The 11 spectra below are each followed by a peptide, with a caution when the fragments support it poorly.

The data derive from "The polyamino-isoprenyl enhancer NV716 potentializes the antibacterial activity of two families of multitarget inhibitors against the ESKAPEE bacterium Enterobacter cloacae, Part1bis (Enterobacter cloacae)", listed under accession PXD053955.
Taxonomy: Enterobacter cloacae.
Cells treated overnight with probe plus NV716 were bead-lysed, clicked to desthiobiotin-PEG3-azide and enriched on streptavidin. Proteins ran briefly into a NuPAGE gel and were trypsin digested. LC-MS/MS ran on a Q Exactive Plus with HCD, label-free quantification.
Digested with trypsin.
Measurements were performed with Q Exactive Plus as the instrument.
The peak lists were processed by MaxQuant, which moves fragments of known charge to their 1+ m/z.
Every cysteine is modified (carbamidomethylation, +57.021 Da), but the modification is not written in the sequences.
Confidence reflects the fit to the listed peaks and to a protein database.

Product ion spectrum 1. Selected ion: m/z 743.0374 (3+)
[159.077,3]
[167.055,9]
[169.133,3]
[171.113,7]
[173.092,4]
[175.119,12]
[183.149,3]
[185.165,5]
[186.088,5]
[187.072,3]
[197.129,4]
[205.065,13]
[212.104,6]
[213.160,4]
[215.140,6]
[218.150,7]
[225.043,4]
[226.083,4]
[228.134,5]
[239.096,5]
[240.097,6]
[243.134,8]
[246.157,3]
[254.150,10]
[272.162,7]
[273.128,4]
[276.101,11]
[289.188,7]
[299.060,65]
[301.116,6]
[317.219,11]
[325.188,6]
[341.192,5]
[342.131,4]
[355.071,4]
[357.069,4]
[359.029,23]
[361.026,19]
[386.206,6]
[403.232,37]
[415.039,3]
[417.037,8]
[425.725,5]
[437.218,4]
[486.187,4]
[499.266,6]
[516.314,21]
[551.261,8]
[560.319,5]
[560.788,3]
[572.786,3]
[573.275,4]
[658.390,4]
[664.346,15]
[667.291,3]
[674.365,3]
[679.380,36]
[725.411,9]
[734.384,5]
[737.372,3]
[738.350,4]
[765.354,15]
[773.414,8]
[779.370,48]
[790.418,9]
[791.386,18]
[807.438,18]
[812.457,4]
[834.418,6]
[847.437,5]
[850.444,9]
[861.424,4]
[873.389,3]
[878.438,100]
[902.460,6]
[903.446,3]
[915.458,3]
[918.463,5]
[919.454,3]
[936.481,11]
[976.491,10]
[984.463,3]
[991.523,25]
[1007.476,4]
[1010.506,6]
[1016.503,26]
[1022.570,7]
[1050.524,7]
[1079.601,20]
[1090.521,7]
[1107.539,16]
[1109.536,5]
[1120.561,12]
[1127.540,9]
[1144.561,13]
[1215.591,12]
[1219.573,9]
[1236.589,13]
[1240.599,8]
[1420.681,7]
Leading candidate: unassigned

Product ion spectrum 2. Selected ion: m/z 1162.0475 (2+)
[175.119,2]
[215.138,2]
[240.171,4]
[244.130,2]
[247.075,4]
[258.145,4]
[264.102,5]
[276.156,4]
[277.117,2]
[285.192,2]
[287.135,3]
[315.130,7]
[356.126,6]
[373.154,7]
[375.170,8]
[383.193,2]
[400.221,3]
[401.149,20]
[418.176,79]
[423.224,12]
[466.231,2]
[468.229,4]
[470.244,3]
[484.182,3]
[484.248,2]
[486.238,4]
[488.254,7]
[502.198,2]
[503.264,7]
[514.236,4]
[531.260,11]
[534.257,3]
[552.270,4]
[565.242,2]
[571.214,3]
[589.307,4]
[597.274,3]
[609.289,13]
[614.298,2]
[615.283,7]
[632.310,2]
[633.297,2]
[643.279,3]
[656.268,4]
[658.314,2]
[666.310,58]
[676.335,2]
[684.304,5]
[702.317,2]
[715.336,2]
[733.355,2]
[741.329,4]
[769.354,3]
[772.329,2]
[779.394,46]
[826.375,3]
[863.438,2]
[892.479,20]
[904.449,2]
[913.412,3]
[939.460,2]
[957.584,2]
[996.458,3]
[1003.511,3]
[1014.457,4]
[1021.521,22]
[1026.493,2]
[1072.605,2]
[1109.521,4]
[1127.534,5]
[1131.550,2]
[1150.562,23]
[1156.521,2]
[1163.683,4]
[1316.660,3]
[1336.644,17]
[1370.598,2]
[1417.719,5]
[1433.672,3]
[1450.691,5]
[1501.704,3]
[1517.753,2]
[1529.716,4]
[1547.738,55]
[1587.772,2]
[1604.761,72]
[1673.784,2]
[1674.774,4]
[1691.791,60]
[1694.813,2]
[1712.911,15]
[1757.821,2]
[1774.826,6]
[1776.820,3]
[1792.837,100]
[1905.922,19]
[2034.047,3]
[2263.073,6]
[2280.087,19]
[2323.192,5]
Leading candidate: MDK[Carbamyl]ITSGPNWEEILGGEFEK (good)
Assigned peaks: 215.138: internal IT, 247.075: b2, 258.145: y2-18, 276.156: y2, 277.117: internal EF, 285.192: internal K[Carbamyl]I, 287.135: internal DK[Carbamyl], 400.221: internal DK[Carbamyl]I, 401.149: b3-17, 418.176: b3, 423.224: y3, 503.264: a4, 514.236: b4-17, 531.260: b4, 534.257: y4-18, 552.270: y4, 609.289: y5, 614.298: b5-18, 615.283: b5-17, 632.310: b5, 643.279: b11-17^2, 656.268: internal PNWEE, 666.310: y6, 702.317: b6-17, 769.354: internal PNWEEI, 779.394: y7, 892.479: y8, 1003.511: y9-18, 1021.521: y9, 1150.562: y10, 1336.644: y11, 1433.672: y12-17, 1450.691: y12, 1529.716: y13-18, 1547.738: y13, 1604.761: y14, 1673.784: y15-18, 1674.774: y15-17, 1691.791: y15, 1774.826: y16-18, 1792.837: y16, 1905.922: y17

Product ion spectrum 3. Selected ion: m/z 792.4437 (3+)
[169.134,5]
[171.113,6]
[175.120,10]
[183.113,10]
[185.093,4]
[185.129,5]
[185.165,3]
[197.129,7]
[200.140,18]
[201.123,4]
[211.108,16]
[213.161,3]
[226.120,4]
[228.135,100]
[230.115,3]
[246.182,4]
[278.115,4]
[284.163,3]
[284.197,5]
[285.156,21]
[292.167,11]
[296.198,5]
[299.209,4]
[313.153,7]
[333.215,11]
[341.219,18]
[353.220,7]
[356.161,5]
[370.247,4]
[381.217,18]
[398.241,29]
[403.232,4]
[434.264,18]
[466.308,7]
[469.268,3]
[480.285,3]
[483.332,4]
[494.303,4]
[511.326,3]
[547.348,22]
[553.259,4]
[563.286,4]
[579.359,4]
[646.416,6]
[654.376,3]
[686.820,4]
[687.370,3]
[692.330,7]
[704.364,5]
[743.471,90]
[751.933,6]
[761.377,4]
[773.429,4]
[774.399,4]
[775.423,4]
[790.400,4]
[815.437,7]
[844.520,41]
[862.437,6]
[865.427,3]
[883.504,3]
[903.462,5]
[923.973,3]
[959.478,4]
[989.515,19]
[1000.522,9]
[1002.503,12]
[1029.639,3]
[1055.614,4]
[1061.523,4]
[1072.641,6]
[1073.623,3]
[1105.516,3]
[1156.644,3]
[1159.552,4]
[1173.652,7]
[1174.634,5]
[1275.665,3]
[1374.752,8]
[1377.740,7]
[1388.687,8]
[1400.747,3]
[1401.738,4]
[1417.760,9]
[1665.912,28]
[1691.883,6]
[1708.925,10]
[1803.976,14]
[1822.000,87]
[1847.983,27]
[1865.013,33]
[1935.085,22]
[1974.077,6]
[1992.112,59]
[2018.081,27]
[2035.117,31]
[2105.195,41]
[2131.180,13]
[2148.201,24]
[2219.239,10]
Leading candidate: INLGIGVYKDETGK[Carbamyl]TPVLTSVK (good)
Assigned peaks: 169.134: internal PV-28, 171.113: internal LG, 185.165: internal VL-28, 197.129: internal PV, 200.140: a2, 211.108: b2-17, 213.161: internal VL, 228.135: b2, 246.182: y2, 284.197: internal LGI, 285.156: internal NLG, 292.167: internal YK, 333.215: y3, 341.219: b3, 370.247: a4, 381.217: b4-17, 398.241: b4, 434.264: y4, 483.332: a5, 494.303: b5-17, 511.326: b5, 547.348: y5, 646.416: y6, 743.471: y7, 773.429: y14^2, 844.520: y8, 1055.614: y10-17, 1072.641: y10, 1400.747: y13-17, 1401.738: y13-17 iso1, 1417.760: y13, 1691.883: y15-17, 1708.925: y15, 1847.983: y17-17, 1865.013: y17, 2018.081: y19-17, 2035.117: y19, 2131.180: y20-17, 2148.201: y20

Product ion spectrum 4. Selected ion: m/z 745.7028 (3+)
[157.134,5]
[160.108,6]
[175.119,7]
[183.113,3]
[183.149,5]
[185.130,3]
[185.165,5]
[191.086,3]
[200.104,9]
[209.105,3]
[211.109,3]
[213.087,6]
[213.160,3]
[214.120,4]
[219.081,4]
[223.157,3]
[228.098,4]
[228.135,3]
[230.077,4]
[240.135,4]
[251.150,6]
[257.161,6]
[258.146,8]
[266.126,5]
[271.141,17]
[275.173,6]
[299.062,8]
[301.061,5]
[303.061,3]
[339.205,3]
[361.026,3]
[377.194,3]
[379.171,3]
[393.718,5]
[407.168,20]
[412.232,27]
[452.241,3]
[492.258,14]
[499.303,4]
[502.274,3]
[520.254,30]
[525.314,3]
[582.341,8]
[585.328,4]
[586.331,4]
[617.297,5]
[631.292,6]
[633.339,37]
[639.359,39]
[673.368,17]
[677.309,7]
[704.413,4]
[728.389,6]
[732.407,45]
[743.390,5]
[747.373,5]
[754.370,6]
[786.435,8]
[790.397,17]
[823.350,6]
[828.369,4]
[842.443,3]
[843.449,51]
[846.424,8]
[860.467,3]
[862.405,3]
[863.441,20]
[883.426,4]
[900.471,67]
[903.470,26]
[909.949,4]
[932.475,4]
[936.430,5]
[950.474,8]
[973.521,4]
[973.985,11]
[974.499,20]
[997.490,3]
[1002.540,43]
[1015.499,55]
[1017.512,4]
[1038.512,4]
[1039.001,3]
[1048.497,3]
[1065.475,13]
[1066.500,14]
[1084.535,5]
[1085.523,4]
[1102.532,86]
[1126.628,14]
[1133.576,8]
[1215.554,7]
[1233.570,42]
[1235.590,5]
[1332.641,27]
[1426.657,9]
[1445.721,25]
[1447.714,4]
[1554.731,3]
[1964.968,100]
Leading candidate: AAQPGDHILVMSN[Deamidated]GGFGGIHQK (firm)
Assigned peaks: 185.165: internal LV-28, 191.086: internal MS-28, 200.104: internal AQ, 213.160: internal LV, 219.081: internal MS, 223.157: internal HI-28, 228.135: internal GGI, 230.077: internal N[Deamidated]GG, 251.150: internal HI, 257.161: y2-18, 258.146: y2-17, 266.126: internal HQ, 271.141: b3, 275.173: y2, 393.718: y7^2, 407.168: internal PGDH, 412.232: y3, 452.241: b9^2, 520.254: internal PGDHI, 525.314: y4, 582.341: y5, 633.339: internal PGDHIL, 639.359: y6, 677.309: b7, 786.435: y7, 843.449: y8, 900.471: y9, 903.470: b9, 973.985: y19-18^2, 1002.540: b10, 1015.499: y10, 1038.512: y20-17^2, 1102.532: y11, 1133.576: b11, 1215.554: y12-18, 1233.570: y12, 1332.641: y13, 1445.721: y14, 1964.968: y19

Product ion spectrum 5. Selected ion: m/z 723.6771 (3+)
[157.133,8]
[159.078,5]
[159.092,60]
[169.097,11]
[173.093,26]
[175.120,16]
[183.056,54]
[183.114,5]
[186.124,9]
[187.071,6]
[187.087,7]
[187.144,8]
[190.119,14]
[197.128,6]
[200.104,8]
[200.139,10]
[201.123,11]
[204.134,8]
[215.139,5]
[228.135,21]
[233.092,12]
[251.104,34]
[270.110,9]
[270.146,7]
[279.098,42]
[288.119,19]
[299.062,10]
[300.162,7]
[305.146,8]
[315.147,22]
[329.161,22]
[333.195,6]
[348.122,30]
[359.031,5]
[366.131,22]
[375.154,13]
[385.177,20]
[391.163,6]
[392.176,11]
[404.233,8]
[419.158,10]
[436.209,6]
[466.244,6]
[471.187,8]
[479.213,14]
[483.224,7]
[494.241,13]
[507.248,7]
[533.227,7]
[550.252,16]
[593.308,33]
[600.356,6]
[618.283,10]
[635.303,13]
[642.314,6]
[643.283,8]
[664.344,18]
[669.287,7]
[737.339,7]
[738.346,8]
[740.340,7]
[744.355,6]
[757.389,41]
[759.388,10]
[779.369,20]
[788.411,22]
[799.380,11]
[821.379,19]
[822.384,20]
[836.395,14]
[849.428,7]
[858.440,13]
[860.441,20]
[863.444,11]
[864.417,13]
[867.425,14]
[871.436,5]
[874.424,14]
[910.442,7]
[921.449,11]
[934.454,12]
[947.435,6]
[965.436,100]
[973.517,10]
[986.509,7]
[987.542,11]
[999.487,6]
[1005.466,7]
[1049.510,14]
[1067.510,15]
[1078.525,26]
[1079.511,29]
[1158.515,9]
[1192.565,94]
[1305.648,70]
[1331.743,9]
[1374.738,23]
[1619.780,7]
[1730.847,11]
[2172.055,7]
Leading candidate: unidentified

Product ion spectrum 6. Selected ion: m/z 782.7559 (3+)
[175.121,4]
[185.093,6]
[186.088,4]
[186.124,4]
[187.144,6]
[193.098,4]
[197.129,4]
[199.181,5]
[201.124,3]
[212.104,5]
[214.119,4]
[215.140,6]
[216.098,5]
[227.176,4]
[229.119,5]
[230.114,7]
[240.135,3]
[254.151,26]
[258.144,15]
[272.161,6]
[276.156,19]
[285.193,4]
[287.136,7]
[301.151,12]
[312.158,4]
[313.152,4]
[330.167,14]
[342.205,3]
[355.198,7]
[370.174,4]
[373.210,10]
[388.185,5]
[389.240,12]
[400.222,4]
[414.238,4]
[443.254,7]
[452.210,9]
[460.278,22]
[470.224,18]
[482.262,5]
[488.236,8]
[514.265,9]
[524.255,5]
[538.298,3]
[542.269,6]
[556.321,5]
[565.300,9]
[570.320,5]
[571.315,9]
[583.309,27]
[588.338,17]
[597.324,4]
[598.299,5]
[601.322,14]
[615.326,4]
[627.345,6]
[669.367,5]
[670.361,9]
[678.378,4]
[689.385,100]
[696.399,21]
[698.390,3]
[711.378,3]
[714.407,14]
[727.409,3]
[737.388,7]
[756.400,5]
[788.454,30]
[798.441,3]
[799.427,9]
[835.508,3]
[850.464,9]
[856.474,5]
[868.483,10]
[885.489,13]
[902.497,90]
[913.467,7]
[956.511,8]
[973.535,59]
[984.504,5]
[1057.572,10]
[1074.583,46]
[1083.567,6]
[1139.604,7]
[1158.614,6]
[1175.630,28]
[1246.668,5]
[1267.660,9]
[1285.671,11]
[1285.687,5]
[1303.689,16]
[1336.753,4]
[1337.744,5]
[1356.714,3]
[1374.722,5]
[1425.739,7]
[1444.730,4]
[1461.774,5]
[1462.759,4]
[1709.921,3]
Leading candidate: GTLTDLLK[Carbamyl]SAGATTANVTQAIEK (good)
Assigned peaks: 186.088: internal AN, 186.124: internal NV-28, 187.144: internal TL-28, 197.129: internal TL-18, 199.181: internal LL-28, 201.124: internal VT, 212.104: internal TQ-18, 214.119: internal NV, 215.140: internal TL, 216.098: internal SAG, 227.176: internal LL, 229.119: internal DL, 230.114: internal TQ, 254.151: b3-18, 258.144: y2-18, 272.161: b3, 276.156: y2, 285.193: internal LK[Carbamyl], 287.136: internal TAN, 301.151: internal TQA, 312.158: internal LTD-18, 330.167: internal LTD, 342.205: internal DLL, 355.198: b4-18, 373.210: b4, 388.185: internal TTAN, 389.240: y3, 400.222: internal VTQA, 414.238: internal TQAI, 443.254: b8^2, 460.278: y4, 470.224: b5-18, 488.236: b5, 571.315: y5-17, 583.309: b6-18, 588.338: y5, 601.322: b6, 615.326: y12-17^2, 689.385: y6, 696.399: b7-18, 714.407: b7, 788.454: y7, 868.483: b8-17, 902.497: y8, 956.511: y9-17, 973.535: y9, 1074.583: y10, 1083.567: b11-17, 1158.614: y11-17, 1175.630: y11, 1246.668: y12, 1285.671: y13-18, 1303.689: y13, 1356.714: b14-17, 1374.722: y14, 1444.730: y15-17

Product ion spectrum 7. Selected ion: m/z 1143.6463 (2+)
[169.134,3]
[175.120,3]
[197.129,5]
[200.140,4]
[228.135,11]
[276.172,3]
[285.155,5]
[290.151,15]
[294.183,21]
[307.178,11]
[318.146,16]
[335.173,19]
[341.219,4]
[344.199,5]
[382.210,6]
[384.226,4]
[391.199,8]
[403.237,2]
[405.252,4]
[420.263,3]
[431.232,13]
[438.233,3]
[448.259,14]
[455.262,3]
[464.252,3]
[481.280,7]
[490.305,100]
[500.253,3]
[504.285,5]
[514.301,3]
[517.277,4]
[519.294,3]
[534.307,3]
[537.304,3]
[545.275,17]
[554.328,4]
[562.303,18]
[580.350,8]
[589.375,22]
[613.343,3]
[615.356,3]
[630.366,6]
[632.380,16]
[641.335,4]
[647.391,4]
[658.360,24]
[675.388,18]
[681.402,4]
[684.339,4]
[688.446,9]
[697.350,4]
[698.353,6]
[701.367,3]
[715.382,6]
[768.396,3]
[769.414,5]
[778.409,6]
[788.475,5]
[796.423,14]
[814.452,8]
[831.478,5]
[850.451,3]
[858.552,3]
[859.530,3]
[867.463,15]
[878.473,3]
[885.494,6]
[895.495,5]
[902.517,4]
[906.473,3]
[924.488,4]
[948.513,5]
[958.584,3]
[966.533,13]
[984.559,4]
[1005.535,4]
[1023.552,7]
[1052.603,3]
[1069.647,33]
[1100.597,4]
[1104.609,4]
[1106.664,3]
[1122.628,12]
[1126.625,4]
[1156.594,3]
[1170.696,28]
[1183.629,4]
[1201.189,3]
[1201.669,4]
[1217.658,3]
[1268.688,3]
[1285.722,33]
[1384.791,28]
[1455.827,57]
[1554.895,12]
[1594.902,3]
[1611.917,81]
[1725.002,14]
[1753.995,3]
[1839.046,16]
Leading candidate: K[Carbamyl]YINIGVAVDTPNGLVVPVFK (good)
Assigned peaks: 169.134: internal VP-28, 197.129: internal VP, 200.140: internal IN-28, 228.135: internal IN, 276.172: y2-18, 285.155: internal NIG, 294.183: y2, 307.178: a2, 318.146: b2-17, 335.173: b2, 341.219: internal INI, 344.199: internal PVF, 382.210: internal PNGL, 384.226: internal NIGV, 391.199: internal YIN, 420.263: a3, 431.232: b3-17, 448.259: b3, 481.280: internal PNGLV, 490.305: y4, 504.285: internal YINI, 534.307: a4, 545.275: b4-17, 562.303: b4, 580.350: internal PNGLVV, 589.375: y5, 647.391: a5, 658.360: b5-17, 675.388: b5, 688.446: y6, 715.382: b6-17, 814.452: b7-17, 831.478: b7, 858.552: y8, 885.494: b8-17, 902.517: b8, 984.559: b9-17, 1069.647: y10, 1170.696: y11, 1217.658: b11, 1268.688: y12-17, 1285.722: y12, 1384.791: y13, 1455.827: y14, 1554.895: y15, 1594.902: y16-17, 1611.917: y16, 1725.002: y17, 1839.046: y18

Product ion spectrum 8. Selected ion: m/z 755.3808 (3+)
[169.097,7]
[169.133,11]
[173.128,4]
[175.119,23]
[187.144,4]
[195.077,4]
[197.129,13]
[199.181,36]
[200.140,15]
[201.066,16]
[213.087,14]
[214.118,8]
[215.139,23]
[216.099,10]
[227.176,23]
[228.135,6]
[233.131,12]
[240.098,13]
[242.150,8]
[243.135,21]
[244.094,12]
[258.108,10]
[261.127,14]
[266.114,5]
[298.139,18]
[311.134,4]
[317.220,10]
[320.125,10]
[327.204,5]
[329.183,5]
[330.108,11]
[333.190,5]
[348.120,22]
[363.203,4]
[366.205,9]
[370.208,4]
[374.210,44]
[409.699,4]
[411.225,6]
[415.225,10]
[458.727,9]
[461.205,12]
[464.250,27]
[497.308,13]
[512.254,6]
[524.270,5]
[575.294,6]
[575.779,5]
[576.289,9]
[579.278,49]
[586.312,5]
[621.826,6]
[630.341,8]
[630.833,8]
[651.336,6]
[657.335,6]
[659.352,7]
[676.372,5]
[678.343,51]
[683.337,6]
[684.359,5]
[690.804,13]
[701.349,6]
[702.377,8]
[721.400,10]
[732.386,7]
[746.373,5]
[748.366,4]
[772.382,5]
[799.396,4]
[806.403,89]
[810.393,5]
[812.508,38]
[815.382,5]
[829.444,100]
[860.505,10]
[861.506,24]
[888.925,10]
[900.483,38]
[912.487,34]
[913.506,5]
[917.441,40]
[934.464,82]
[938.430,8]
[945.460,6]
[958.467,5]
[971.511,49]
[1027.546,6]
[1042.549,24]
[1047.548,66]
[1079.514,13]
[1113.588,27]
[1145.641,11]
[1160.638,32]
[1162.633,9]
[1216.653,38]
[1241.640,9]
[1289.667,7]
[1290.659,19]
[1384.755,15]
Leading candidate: LIM[Oxidation]IFDSADGAAAAAPAQEEKK as its M+1 isotope (firm)
Assigned peaks: 199.181: a2, 214.118: internal AAA, 227.176: b2, 244.094: internal ADG, 374.210: b3, 415.225: y7^2, 683.337: internal PAQEEK, 732.386: y6, 815.382: y17^2, 829.444: y7, 888.925: y18^2, 900.483: y8, 945.460: y19^2, 971.511: y9, 1042.549: y10, 1079.514: b10, 1113.588: y11, 1241.640: y13

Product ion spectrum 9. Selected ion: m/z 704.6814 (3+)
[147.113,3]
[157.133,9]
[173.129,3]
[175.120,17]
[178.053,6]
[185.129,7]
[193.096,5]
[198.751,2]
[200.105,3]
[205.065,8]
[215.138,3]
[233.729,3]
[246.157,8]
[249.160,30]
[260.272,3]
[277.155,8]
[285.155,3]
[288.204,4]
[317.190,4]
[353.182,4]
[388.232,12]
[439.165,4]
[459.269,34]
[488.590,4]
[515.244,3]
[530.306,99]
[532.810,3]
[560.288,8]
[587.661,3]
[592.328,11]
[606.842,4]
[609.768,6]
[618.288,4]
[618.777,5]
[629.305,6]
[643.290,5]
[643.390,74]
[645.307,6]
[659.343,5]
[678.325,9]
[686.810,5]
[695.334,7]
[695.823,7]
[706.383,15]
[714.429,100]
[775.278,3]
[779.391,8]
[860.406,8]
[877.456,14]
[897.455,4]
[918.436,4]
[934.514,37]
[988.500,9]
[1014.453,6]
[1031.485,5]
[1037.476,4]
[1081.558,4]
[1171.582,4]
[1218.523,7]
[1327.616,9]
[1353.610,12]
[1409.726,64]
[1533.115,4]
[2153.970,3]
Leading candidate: YITNHSSGK[Carbamyl]M[Oxidation]GYAIAAAAAR (good)
Assigned peaks: 157.133: internal AI-28, 175.120: y1, 185.129: internal AI, 205.065: internal M[Oxidation]G, 215.138: internal IT, 246.157: y2, 249.160: a2, 277.155: b2, 285.155: internal AAAA, 317.190: y3, 388.232: y4, 439.165: internal M[Oxidation]GYA, 459.269: y5, 530.306: y6, 609.768: b11-17^2, 618.288: b11^2, 629.305: b5, 643.390: y7, 714.429: y8, 918.436: y18^2, 934.514: y10, 1014.453: b9-17, 1031.485: b9, 1081.558: y11, 1218.523: b11-17

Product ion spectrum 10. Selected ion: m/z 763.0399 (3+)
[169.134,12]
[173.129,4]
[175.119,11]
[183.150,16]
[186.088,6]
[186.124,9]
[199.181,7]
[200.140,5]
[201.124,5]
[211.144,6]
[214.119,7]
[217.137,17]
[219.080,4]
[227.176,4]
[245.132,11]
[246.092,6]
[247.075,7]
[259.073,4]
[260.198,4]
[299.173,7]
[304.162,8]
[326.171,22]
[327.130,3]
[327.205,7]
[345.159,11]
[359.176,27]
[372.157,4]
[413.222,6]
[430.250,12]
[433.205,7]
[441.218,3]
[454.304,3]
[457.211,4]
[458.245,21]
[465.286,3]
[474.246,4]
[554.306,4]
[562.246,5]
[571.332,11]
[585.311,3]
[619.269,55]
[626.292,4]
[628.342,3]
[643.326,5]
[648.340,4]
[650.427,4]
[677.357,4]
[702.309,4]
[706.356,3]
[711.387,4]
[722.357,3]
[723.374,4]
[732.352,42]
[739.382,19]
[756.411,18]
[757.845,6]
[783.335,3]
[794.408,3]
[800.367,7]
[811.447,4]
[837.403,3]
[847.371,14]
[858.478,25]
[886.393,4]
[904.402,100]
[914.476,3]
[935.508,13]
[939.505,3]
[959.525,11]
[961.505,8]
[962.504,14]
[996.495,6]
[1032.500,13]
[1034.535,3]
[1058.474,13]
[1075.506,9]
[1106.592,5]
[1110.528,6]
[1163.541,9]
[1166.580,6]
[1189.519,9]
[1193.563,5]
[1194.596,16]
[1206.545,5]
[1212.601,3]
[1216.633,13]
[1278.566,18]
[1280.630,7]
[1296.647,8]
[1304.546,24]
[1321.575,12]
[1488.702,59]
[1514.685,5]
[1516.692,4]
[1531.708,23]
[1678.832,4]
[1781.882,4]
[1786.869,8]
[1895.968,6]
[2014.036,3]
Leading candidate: IMNVLGQPIDMK[Carbamyl]GDIGEEER (good)
Assigned peaks: 175.119: y1, 183.150: internal PI-28, 186.088: internal GQ, 186.124: internal NV-28, 211.144: internal PI, 214.119: internal NV, 217.137: a2, 219.080: internal DM-28, 245.132: b2, 246.092: internal MN, 247.075: internal DM, 299.173: internal LGQ, 304.162: y2, 326.171: internal PID, 327.205: internal NVL, 345.159: internal MNV, 359.176: b3, 430.250: a4, 433.205: y3, 441.218: b4-17, 457.211: internal PIDM, 458.245: b4, 554.306: b5-17, 562.246: y4, 571.332: b5, 619.269: y5, 628.342: b6, 732.352: y6, 739.382: b7-17, 756.411: b7, 757.845: y13-17^2, 847.371: y7, 886.393: y8-18, 904.402: y8, 1058.474: y9-17, 1075.506: y9, 1189.519: y10-17, 1194.596: b11-18, 1206.545: y10, 1212.601: b11, 1304.546: y11-17, 1321.575: y11, 1514.685: y13-17, 1531.708: y13

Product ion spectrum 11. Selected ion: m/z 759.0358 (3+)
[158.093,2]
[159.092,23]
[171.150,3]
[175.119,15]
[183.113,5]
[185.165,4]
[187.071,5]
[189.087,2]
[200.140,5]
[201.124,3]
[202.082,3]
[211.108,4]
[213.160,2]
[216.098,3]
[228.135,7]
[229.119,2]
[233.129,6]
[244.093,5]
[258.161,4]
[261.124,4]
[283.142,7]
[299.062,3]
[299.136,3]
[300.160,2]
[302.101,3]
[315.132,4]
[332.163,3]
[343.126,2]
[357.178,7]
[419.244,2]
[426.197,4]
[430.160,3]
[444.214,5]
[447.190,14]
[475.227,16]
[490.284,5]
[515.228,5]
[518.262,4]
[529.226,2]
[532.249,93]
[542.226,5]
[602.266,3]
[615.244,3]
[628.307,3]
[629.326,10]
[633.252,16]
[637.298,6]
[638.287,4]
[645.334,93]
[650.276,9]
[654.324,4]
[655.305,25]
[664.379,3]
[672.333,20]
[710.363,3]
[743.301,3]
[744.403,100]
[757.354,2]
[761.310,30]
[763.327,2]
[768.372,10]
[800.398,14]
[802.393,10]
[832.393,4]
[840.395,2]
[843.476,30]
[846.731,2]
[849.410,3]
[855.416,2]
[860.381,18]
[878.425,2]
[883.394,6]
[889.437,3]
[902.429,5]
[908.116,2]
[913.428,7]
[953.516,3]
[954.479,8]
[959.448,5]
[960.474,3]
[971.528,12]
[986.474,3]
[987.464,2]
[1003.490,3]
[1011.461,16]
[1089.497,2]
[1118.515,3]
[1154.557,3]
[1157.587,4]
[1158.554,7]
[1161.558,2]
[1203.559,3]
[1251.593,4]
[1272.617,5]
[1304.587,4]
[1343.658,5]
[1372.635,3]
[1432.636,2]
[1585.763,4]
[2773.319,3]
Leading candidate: LDQSGK[Carbamyl]PYADGEQVVIGGNER (good)
Assigned peaks: 158.093: y1-17, 175.119: y1, 185.165: internal VI-28, 187.071: internal AD, 200.140: internal QV-28, 201.124: a2, 211.108: b2-18, 213.160: internal VI, 216.098: internal QS, 228.135: internal QV, 229.119: b2, 233.129: internal PY-28, 244.093: internal DQ, 261.124: internal PY, 302.101: internal DGE, 315.132: internal GEQ, 332.163: internal PYA, 357.178: b3, 426.197: b4-18, 430.160: internal DGEQ, 444.214: b4, 447.190: internal PYAD, 475.227: y4, 515.228: y5-17, 532.249: y5, 628.307: y6-17, 633.252: internal PYADGE, 645.334: y6, 654.324: b6-18, 655.305: b6-17, 672.333: b6, 744.403: y7, 757.354: b14-18^2, 802.393: y15^2, 843.476: y8, 953.516: y9-18, 971.528: y9, 986.474: b19^2, 1003.490: b9, 1118.515: b10, 1157.587: y11, 1272.617: y12, 1304.587: b12, 1343.658: y13, 1432.636: b13, 1585.763: y15-18